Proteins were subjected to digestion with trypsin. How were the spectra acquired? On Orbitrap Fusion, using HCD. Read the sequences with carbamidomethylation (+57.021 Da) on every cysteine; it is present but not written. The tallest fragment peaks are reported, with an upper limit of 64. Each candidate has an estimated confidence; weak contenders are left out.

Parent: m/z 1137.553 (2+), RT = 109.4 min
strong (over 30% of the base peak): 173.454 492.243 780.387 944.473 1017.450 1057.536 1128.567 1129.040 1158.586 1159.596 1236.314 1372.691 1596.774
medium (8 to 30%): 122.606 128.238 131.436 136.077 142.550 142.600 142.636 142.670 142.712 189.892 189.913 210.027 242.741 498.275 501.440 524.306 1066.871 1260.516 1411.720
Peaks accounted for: 944.47 -> y9, 1057.54 -> y10 +I, 1158.59 -> y11 +T, 1372.69 -> y13 +DV, 1596.77 -> y15 +SH, 492.24 -> b4, 1017.45 -> b8, 1411.72 -> b12-H2O, 1128.57 -> parent-H2O 2+, 1129.04 -> parent-NH3 2+, 136.08 -> imm. Y, 1159.60 -> y11 M+1
Call: YTQVWSHDVTIVANSTEASR(+10) (90%)
Modified residues: a heavy SILAC label on R20; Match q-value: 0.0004; Order not fixed by the main ion series: Y1-V4, S6-H7, V12-R20